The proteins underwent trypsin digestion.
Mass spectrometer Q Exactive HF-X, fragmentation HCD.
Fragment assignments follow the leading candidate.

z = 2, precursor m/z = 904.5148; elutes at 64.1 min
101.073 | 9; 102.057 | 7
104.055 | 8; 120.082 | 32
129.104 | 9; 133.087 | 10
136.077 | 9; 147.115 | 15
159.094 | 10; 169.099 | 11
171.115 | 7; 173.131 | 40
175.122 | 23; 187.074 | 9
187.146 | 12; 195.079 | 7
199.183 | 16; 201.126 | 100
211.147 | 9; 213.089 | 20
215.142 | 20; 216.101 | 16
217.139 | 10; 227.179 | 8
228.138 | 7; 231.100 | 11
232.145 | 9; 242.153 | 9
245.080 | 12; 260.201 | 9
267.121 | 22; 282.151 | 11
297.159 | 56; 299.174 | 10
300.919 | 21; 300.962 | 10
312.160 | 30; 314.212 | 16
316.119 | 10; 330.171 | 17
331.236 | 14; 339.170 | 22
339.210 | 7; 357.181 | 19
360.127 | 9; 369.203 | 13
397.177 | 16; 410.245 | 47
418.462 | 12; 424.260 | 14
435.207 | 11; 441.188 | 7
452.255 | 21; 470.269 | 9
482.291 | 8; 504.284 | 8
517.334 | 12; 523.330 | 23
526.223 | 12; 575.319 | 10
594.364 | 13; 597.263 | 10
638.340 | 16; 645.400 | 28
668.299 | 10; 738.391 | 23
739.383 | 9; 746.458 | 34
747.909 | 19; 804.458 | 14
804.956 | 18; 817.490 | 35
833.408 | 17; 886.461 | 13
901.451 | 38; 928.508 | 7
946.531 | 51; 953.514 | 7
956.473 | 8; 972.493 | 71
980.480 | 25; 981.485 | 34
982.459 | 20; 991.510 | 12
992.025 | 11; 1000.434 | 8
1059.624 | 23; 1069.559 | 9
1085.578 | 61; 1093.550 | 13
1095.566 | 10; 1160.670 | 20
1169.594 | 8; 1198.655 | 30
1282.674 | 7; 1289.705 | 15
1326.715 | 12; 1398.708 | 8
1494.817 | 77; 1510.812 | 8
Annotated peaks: 101.07 (imm Q), 136.08 (imm Y), 173.13 (a2), 175.12 (y1), 201.13 (b2), 297.16 (PAQ internal), 312.16 (TLD-H2O internal), 314.21 (b3), 330.17 (TLD internal), 410.25 (IPAQ internal), 504.28 (y4), 523.33 (PAQLI internal), 575.32 (y5), 738.39 (y6), 747.91 (y13++), 804.46 (y14++), 804.96 (y14++ isotope), 901.45 (y7), 972.49 (y8), 1085.58 (y9), 1198.66 (y10), 1326.72 (y11), 1494.82 (y13)
Shortlist:
- TVIPAQLIAYYATLDR	0.99
PTMs: none
Theoretical neutral mass: 1806.9880 Da
Precursor mass error: +15.0 ppm
Explained intensity: 41%
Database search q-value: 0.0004
Neutral mass: 1807.015 Da
Termini: one end was not made by the enzyme